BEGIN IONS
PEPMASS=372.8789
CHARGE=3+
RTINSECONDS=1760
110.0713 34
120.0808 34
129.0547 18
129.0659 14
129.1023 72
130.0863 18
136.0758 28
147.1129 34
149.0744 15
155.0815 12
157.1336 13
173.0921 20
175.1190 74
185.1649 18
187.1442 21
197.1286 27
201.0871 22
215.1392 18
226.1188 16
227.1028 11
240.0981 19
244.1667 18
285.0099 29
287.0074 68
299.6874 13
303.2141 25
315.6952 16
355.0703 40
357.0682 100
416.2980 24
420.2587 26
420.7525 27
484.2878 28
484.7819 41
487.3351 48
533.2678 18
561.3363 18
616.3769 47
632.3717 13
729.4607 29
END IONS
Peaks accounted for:
m/z 175.12: y1
m/z 487.34: y4
m/z 616.38: y5
m/z 484.78: y8-NH3 2+
m/z 729.46: y6
m/z 484.29: y8-H2O 2+
m/z 420.75: y7-NH3 2+
m/z 420.26: y7-H2O 2+
m/z 303.21: y2
m/z 416.30: y3
m/z 299.69: y5-H2O 2+
Putative peptide: MQQLEALKR (confident)
Chemical formula: C47H85N15O14S
Calculated mass: 1115.6121 Da
Precursor mass error: +2.5 ppm
Explained intensity: 33%
Measured neutral mass: 1115.615 Da
Order taken from the database: M1-Q3

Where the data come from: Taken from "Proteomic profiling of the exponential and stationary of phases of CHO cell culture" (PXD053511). Source organism: Cricetulus griseus. The sample: strain: CHO-K1GS (non-antibody producing); material: cell pellet; medium: CD FortiCHO with 4 mM L-glutamine; treatment: cycloheximide before harvest; dose: 100 µg/ml for 5 min; time: 96 h (exponential phase). Proteins were digested with trypsin. Spectra were acquired by HCD fragmentation; the instrument was Orbitrap Eclipse.